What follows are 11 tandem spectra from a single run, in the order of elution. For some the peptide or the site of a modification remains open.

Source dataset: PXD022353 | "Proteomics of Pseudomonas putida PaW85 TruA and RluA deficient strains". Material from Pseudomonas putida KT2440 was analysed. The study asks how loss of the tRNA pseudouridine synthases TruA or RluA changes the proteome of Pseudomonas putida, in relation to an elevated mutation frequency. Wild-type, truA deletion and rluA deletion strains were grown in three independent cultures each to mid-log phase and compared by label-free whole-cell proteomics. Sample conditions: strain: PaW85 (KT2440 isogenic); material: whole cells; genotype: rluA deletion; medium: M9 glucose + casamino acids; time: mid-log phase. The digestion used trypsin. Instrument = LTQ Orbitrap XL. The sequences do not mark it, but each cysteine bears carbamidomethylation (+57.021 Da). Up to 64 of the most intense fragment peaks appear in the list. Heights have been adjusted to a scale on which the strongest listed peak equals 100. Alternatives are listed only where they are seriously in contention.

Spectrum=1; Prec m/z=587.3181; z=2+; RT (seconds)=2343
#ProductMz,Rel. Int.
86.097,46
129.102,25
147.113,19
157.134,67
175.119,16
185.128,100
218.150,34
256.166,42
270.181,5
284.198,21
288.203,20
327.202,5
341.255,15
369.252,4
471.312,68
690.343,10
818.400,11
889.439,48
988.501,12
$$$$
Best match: ALVAQQDQATK at M+1
Certainty: 95%
Modifications: none
Backbone bonds with an ion: 5 of 10
Species: Pseudomonas putida
Precursor neutral mass: 1172.622 Da (M+1 peak)
Peak assignments: imm L/I 86.097, y1-H2O 129.102, y1 147.113, a2 157.134, b2 185.128, b3 284.198, y6 690.343, y7 818.400, y8 889.439, y9 988.501

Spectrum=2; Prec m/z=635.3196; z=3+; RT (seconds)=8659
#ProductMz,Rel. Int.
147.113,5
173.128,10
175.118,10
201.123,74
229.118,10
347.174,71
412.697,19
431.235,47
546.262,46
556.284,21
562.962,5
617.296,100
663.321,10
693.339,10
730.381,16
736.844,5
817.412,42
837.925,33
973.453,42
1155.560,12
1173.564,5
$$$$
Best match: DITSEREAALSLADANAR at M+1
Certainty: 90%
Modifications: none
Backbone bonds with an ion: 8 of 17
Species: Pseudomonas putida
Precursor neutral mass: 1902.937 Da (M+1 peak)
Peak assignments: y1 175.118, a2 201.123, b2 229.118, y4 431.235, y5 546.262, y6 617.296, y7 730.381, y8 817.412, y16++ 837.925, b9 973.453, b11-H2O 1155.560, b11 1173.564

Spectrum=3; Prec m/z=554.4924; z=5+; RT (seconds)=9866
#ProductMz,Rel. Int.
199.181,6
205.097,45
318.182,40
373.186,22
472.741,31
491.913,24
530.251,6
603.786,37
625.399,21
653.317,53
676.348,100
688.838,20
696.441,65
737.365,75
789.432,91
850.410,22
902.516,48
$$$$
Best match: LRELLAPFGAPEPAVFDSPREHYR at M+1
Certainty: 90%
Modifications: none
Backbone bonds with an ion: 9 of 23
Species: Pseudomonas putida
Precursor neutral mass: 2767.426 Da (M+1 peak)
Peak assignments: internal FG 205.097, internal AVF 318.182, internal APFG 373.186, y7++ 472.741, y12+++ 491.913, y8++ 530.251, y9++ 603.786, b5 625.399, y10++ 653.317, y11++ 688.838, b6 696.441, y12++ 737.365, y14++ 850.410

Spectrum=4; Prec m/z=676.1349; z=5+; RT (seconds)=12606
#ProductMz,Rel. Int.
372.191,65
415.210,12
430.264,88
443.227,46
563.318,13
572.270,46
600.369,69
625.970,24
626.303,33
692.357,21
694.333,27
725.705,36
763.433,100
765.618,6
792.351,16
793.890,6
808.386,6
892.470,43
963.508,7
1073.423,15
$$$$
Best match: GFLDHGDEAMKPLVLHDIAEAVGMHESTISR at M+1
Certainty: 90%
Modifications: none
Backbone bonds with an ion: 8 of 30
Species: Pseudomonas putida
Precursor neutral mass: 3375.638 Da (M+1 peak)
Peak assignments: y7++ 415.210, y5 563.318, b17+++ 625.970, b17+++ isotope 626.303, y6 692.357, y13++ 694.333, y20+++ 725.705, y15++ 808.386, b10 1073.423

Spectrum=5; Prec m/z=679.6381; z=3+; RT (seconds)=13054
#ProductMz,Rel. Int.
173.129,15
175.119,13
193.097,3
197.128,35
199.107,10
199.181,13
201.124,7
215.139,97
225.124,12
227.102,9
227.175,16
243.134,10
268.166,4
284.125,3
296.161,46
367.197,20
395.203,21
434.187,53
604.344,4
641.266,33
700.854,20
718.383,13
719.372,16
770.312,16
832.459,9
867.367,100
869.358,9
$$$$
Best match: LLMVFTDAEM[+15.9949]PEMDGYR at M+3
Certainty: 55%
Next best: LLM[+15.9949]VFTDAEMPEMDGYR at M+3 (confidence 35%)
Localization is not certain.
Species: Pseudomonas putida
Precursor neutral mass: 2035.892 Da (M+3 peak)
Peak assignments for the first candidate: y1 175.119, internal PE-CO 199.107, a2 199.181, internal PE 227.102, b2 227.175, y3 395.203, y7++ 434.187, b5 604.344, y5 641.266, y6 770.312, y7 867.367

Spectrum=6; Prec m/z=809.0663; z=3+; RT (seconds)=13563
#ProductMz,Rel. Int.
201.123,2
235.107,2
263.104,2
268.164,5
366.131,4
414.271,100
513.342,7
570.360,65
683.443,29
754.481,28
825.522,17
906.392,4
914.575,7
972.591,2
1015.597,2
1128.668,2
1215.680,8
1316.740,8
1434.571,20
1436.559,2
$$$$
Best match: AGENTTFGQYSYDFASLGVPGLK at M+3
Certainty: 90%
Modifications: none
Backbone bonds with an ion: 6 of 22
Precursor neutral mass: 2424.177 Da (M+3 peak)
Peak assignments: internal SL 201.123, internal DF-CO 235.107, internal DF 263.104, internal PGL 268.164, internal SYD 366.131, y4 414.271, y5 513.342, y6 570.360, y7 683.443, b9 906.392, b13 1434.571

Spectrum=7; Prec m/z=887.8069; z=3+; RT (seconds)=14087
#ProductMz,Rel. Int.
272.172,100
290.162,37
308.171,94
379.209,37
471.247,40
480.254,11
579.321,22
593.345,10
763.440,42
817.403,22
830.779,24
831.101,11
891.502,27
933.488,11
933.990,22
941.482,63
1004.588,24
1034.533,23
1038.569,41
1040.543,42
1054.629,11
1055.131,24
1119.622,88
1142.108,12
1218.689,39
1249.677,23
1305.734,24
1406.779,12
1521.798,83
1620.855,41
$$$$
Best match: GIHATLYANVVDTSVDLQALFEKR at M+1
Certainty: 99%
Modifications: none
Backbone bonds with an ion: 15 of 23
Species: Pseudomonas putida
Precursor neutral mass: 2660.399 Da (M+1 peak)
Peak assignments: y4++ 290.162, b3 308.171, b4 379.209, b9++ 471.247, b5 480.254, y4 579.321, b6 593.345, y6 763.440, y7 891.502, b9 941.482, y8 1004.588, y18++ 1034.533, b10 1040.543, y9 1119.622, y10 1218.689, y11 1305.734, y12 1406.779, y13 1521.798, y14 1620.855

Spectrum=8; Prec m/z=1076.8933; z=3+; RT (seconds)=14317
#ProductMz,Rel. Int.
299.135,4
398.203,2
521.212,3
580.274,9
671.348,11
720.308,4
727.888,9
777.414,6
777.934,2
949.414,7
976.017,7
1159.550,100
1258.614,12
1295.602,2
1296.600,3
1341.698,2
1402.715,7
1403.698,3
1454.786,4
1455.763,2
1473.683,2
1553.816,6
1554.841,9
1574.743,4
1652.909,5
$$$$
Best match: AIENIEKSVLDELVVTNTVPLSAAAQACDR at M+2
Certainty: 90%
Modifications: only the fixed ones
Backbone bonds with an ion: 10 of 29
Species: Pseudomonas putida
Precursor neutral mass: 3227.658 Da (M+2 peak)
Peak assignments: y4 521.212, y11++ 580.274, b12++ 671.348, y6 720.308, b13++ 727.888, b14++ 777.414, y9 949.414, b18-H2O++ 976.017, y11 1159.550, y12 1258.614, b12 1341.698, b13 1454.786, y14 1473.683, b14 1553.816, y15 1574.743, b15 1652.909

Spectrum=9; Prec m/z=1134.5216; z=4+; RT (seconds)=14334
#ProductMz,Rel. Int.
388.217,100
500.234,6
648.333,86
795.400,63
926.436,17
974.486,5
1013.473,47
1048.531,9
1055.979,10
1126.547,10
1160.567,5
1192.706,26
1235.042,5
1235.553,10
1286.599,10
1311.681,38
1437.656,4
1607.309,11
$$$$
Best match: DIEAAAQKFWDEQQSFAVTEQPGKDTYYCLSMFPYPSGK at M+2
Certainty: 75%
Next best: DIEAAAQKFWDEQQSFAVTEQ[+0.9840]PGKDTYYCLSMFPYPSGK at M+1 (confidence 5%)
Either deamidation, or the instrument picked a heavier isotope.
Precursor neutral mass: 4534.057 Da (M+2 peak)
Peak assignments for the first candidate: y4 388.217, b5 500.234, y6 648.333, y7 795.400, y8 926.436, b9 974.486, y9 1013.473, y18++ 1055.979, y10 1126.547, b10 1160.567, y21++ 1235.042, y21++ isotope 1235.553, y11 1286.599

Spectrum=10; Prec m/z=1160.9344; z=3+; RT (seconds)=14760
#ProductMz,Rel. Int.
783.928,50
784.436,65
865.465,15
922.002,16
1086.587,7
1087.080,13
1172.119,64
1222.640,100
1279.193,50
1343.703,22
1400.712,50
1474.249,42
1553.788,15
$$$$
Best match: IFNSAFNELTGNTLDLYPASLRPTIEALNER at M+1
Certainty: 85%
Modifications: none
Backbone bonds with an ion: 10 of 30
Species: Pseudomonas putida
Precursor neutral mass: 3479.781 Da (M+1 peak)
Peak assignments: y14++ 783.928, y14++ isotope 784.436, y15++ 865.465, y16++ 922.002, y19++ 1086.587, y19++ isotope 1087.080, y21++ 1172.119, y22++ 1222.640, y23++ 1279.193, y24++ 1343.703, y25++ 1400.712, y26++ 1474.249

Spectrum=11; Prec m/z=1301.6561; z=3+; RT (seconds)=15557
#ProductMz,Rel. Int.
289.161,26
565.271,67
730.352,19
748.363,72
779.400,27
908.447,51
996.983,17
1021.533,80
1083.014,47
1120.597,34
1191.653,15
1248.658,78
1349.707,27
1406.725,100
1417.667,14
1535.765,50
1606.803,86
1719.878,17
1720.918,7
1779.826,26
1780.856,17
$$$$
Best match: TAPYPAFPTDM[+15.9949]QAQFISLNAIAEGTGAVIETIFENR at M+3
Certainty: 80%
Precursor neutral mass: 3901.946 Da (M+3 peak)
Peak assignments: y2 289.161, y4 565.271, b7-H2O 730.352, b7 748.363, y6 779.400, y7 908.447, y8 1021.533, y9 1120.597, y11 1248.658, y12 1349.707, y13 1406.725, y14 1535.765, y15 1606.803, y16 1719.878